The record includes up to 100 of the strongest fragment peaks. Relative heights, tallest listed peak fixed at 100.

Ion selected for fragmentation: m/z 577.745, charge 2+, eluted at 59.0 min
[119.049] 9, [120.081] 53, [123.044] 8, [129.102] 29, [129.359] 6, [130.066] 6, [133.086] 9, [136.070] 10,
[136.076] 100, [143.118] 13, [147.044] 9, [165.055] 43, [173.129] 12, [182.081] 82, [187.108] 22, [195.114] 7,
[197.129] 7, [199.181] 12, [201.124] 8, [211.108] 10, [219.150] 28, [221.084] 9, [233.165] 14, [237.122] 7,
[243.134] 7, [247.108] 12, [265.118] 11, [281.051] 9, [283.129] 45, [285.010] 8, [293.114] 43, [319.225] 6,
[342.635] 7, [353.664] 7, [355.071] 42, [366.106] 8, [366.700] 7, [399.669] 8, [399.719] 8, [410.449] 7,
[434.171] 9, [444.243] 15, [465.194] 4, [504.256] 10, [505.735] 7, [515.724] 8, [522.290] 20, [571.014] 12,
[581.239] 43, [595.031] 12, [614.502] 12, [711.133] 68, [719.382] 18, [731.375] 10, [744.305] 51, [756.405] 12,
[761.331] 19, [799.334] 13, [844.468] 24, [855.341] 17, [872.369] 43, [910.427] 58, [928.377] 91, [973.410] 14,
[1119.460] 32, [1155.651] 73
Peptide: KSDCFYQTY, 99%
Formula: C52H71N11O17S; Matched intensity: 32%; Backbone bonds with an ion: 5 of 8; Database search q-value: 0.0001; From protein: Epithelial sodium channel subunit alpha (SCNN1A, P37088); Measured neutral mass: 1153.475 Da; Stretches of unproven order: K1-C4
Peak labels:
120.081	imm. F
136.076	imm. Y
182.081	y(1)
265.118	y(2)-H2O
283.129	y(2)
434.171	b(4)
581.239	b(5)
744.305	b(6)
855.341	b(7)-NH3
872.369	b(7)
973.410	b(8)

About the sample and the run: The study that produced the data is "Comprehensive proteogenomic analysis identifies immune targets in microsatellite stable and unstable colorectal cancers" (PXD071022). The biological material was derived from Homo sapiens. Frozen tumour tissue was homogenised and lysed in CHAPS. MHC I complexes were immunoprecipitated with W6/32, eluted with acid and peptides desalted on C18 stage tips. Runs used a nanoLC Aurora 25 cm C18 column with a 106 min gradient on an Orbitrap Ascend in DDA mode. Experimental condition: material: primary tumor tissue (colon); clinical group: colorectal adenocarcinoma; extract: HLA class I peptides (W6/32 immunoprecipitation). The analysis was done without digesting the sample with a protease. The spectra were recorded on Orbitrap Ascend.